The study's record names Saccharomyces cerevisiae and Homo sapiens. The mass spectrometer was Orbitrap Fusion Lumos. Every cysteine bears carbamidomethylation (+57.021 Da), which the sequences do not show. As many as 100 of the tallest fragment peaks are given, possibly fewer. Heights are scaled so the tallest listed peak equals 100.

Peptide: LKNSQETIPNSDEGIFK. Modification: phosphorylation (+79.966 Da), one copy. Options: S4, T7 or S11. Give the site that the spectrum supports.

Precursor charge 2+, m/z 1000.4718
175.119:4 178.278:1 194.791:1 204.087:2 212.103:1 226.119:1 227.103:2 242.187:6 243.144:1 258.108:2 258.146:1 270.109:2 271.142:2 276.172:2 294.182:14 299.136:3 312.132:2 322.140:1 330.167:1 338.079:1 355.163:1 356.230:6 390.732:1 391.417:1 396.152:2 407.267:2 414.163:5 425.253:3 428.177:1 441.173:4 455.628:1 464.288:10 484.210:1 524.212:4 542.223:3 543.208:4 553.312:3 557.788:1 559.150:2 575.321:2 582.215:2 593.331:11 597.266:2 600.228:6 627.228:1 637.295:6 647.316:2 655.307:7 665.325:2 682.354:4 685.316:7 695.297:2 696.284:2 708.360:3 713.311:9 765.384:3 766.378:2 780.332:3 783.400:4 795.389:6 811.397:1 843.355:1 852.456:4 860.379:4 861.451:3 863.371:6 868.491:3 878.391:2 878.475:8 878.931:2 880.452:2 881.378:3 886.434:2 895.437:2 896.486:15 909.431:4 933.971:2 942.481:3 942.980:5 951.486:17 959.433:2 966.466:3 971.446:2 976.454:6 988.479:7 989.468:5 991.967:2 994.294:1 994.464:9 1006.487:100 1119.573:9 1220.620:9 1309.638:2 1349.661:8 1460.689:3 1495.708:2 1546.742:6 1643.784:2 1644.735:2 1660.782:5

S4 accounts for b6 at 780.332, y11 at 1220.620 and y12 at 1349.661, which T7 cannot do. The signal assigned to b8 at 994.464, y9 at 1006.487 and y11 at 1220.620 is compatible with S4 and not with S11. Position of the modification: S4. Written out: LKNS[Phospho]QETIPNSDEGIFK.

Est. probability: 0.99
Ion assignments: 1006.487 is y9, 951.486 is precursor-H3PO4++, 896.486 is b8-H3PO4, 294.182 is y2, 593.331 is y5, 464.288 is y4, 994.464 is b8, 1220.620 is y11, 1119.573 is y10, 1349.661 is y12, 988.479 is y9-H2O, 356.230 is b3, 600.228 is int(PNSDEG), 976.454 is b8-H2O, 795.389 is y7, 242.187 is b2, 863.371 is b7-H2O, 1546.742 is y14-H3PO4, 989.468 is y9-NH3, 414.163 is int(PNSD), 1660.782 is y15-H3PO4, 682.354 is b6-H3PO4, 783.400 is b7-H3PO4, 543.208 is int(PNSDE), 909.431 is y8, 708.360 is y6, 553.312 is b5-H3PO4, 966.466 is a8, 299.136 is int(PNS), 1460.689 is y13-NH3, 780.332 is b6, 881.378 is b7, 425.253 is b4-H3PO4, 276.172 is y2-H2O, 991.967 is precursor-NH3++, 1309.638 is b12-H3PO4, 575.321 is y5-H2O, 407.267 is y3, 1495.708 is b14-H3PO4, 258.108 is int(QE), 243.144 is int(KN), 212.103 is int(PN)